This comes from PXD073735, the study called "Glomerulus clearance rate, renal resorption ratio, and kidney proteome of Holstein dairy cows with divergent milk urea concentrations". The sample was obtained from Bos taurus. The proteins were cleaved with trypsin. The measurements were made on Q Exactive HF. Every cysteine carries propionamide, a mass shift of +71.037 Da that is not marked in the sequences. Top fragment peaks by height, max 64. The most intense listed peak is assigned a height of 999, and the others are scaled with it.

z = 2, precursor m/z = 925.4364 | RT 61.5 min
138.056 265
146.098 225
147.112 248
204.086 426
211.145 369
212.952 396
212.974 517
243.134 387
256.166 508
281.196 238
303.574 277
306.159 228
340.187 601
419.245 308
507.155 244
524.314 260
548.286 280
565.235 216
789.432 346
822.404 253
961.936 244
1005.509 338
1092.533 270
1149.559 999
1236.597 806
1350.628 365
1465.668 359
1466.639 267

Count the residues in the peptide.
It has 17 residues.

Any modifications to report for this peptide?
No modifications to list.

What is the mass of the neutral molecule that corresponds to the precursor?
Neutral mass: 1848.858 Da; formula: (m/z − 1.00728) × 2.

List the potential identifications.
AALEDNSGSSELQEIMR (confident, 99%)

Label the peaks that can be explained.
243.13 is internal-LE, 256.17 is b3, 306.16 is y2, 419.25 is y3, 548.29 is y4, 789.43 is y6, 1005.51 is y8, 1092.53 is y9, 1149.56 is y10, 1236.60 is y11, 1350.63 is y12, 1465.67 is y13